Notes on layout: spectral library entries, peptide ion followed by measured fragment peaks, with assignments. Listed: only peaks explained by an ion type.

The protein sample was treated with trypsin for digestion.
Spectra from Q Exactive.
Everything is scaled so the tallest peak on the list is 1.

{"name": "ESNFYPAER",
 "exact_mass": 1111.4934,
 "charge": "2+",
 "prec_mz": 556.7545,
 "mzs": [120.081, 136.075, 175.119, 199.072, 228.114, 313.115, 472.252, 635.315, 782.385],
 "intensities": [0.27, 0.32, 0.56, 0.12, 0.11, 0.56, 1.00, 0.36, 0.11],
 "assignment": ["imm. F", "imm. Y", "y1", "b2-H2O", "y4-NH3 2+", "b3-H2O", "y4", "y5", "y6"]}
Match confidence: confident

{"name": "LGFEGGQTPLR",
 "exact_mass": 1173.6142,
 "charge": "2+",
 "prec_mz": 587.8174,
 "mzs": [84.045, 86.097, 102.055, 120.081, 143.118, 171.113, 175.119, 177.104, 205.097, 211.145, 249.123, 277.118, 318.181, 334.140, 368.229, 385.256, 486.305, 671.388, 728.405, 839.435, 857.448, 1004.519, 1043.521, 1061.539],
 "intensities": [0.06, 0.64, 0.06, 1.00, 0.25, 0.13, 0.23, 0.15, 0.08, 0.05, 0.13, 0.11, 0.08, 0.05, 0.07, 0.19, 0.12, 0.14, 0.90, 0.09, 0.41, 0.06, 0.05, 0.19],
 "assignment": ["imm. E-H2O", "imm. L/I", "imm. E", "imm. F", "a2", "b2", "y1", "internal-GF-CO", "internal-GF", "internal-PL", "internal-FE-CO", "internal-FE", "b3", "internal-GFE", "y3-NH3", "y3", "y4", "y6", "y7", "y8-H2O", "y8", "y9", "y10-H2O", "y10"]}
Match confidence: confident

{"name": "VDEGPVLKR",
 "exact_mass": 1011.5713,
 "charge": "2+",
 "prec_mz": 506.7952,
 "mzs": [72.081, 86.097, 88.040, 112.087, 175.119, 187.108, 215.103, 303.214, 416.297, 612.418, 669.440, 780.471, 798.482, 913.511],
 "intensities": [1.00, 0.50, 0.12, 0.08, 0.68, 0.13, 0.23, 0.06, 0.11, 0.13, 0.40, 0.15, 0.23, 0.18],
 "assignment": ["imm. V", "imm. L/I", "imm. D", "imm. R-NH3", "y1", "a2", "b2", "y2", "y3", "y5", "y6", "y7-H2O", "y7", "y8"]}
Match confidence: confident

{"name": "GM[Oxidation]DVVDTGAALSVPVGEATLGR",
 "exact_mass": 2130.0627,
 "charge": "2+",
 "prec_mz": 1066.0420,
 "mzs": [175.119, 187.108, 205.065, 215.103, 232.140, 256.093, 320.091, 345.225, 391.165, 419.160, 446.272, 454.229, 490.232, 517.310, 518.227, 703.374, 734.307, 802.446, 844.350, 882.470, 899.495, 915.386, 933.396, 998.565, 1028.469, 1085.595, 1198.679, 1269.718, 1340.755, 1397.776, 1498.824, 1595.841, 1613.850, 1694.916, 1712.920],
 "intensities": [0.06, 0.03, 0.07, 0.02, 0.03, 0.03, 0.20, 0.03, 0.12, 0.14, 0.03, 0.04, 0.05, 0.09, 0.06, 0.08, 0.03, 0.02, 0.02, 0.05, 1.00, 0.03, 0.04, 0.18, 0.02, 0.44, 0.33, 0.31, 0.15, 0.32, 0.25, 0.05, 0.34, 0.03, 0.18],
 "assignment": ["y1", "internal-SV", "b2", "internal-DV", "y2", "b3-CH4SO", "b3", "y3", "a4", "b4", "y4", "b5-CH4SO", "a5", "y5", "b5", "y7", "b7", "y8", "b9-H2O", "y9-NH3", "y9", "b10-H2O", "b10", "y10", "b11-H2O", "y11", "y12", "y13", "y14", "y15", "y16", "y17-H2O", "y17", "y18-H2O", "y18"]}
Match confidence: confident

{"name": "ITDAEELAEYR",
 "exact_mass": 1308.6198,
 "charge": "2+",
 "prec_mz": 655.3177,
 "mzs": [136.075, 158.092, 175.119, 187.144, 197.128, 201.086, 215.140, 217.082, 288.120, 312.155, 321.155, 330.166, 338.182, 467.226, 538.262, 651.346, 780.388, 909.431, 980.468, 1095.496, 1196.545],
 "intensities": [0.28, 0.10, 0.54, 0.60, 0.16, 0.14, 0.41, 0.20, 0.17, 0.21, 0.10, 0.21, 0.58, 0.18, 0.43, 0.53, 0.65, 0.58, 0.59, 1.00, 0.43],
 "assignment": ["imm. Y", "y1-NH3", "y1", "a2", "b2-H2O", "internal-AE", "b2", "internal-TD", "internal-TDA", "b3-H2O", "y2-NH3", "b3", "y2", "y3", "y4", "y5", "y6", "y7", "y8", "y9", "y10"]}
Match confidence: confident